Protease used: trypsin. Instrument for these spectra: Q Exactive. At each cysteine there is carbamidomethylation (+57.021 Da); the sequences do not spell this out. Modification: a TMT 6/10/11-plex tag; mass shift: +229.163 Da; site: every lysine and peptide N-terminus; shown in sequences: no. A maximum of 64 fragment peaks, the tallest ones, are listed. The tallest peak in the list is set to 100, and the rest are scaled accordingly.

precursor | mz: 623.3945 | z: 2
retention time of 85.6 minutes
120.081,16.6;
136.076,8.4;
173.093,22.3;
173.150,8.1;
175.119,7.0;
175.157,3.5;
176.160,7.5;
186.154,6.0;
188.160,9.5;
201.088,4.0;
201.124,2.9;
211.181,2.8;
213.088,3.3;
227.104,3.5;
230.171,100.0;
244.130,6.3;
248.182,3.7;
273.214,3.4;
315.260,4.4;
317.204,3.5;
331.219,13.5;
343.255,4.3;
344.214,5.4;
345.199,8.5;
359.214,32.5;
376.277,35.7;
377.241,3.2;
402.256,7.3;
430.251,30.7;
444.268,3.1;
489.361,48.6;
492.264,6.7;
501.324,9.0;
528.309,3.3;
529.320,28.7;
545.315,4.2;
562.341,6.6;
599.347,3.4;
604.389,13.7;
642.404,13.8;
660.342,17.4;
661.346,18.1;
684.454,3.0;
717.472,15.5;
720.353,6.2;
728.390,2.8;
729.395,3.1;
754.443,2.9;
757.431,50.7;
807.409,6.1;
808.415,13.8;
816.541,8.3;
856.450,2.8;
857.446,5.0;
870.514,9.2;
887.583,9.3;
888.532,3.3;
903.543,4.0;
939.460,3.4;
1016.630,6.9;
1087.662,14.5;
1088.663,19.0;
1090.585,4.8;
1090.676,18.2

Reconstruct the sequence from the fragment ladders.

The 2+ precursor at m/z 623.3945 corresponds to a neutral mass of 1244.774 Da.

y ladder as read from the C-terminus, with water plus a proton (19.018) as the base:
y1 376.277: +357.259 = K(+229.16)
y2 489.361: +113.084 = L/I
y3 604.389: +115.028 = D
y4 717.472: +113.083 = L/I
y5 816.541: +99.069 = V
y6 887.583: +71.042 = A
Last y -> MH+ (whole peptide): 358.20 = E with the terminal +229.16

b series | from N-terminus | start H+ (1.007):
b1 359.214: +358.207 = E with the terminal +229.16
b2 430.251: +71.037 = A
b3 529.320: +99.069 = V
b4 642.404: +113.084 = L/I
b5 757.431: +115.027 = D
b6 870.514: +113.083 = L/I
Interval from the last b ion to the full peptide (MH+ less H2O): 357.26 = K(+229.16)

The matched peptide is EAVLDLK, calculated mass 1244.775 Da. The steps do not tell L from I, so the letters chosen there are not shown by the ladders.

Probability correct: 95%
Assigned peaks: tag ion at 230.171, a1 at 331.219, b1 at 359.214, y1 at 376.277, a2 at 402.256, b2 at 430.251, y2 at 489.361, a3 at 501.324, b3 at 529.320, y3 at 604.389, b4 at 642.404, y4 at 717.472, b5 at 757.431, y5 at 816.541, b6 at 870.514, y6 at 887.583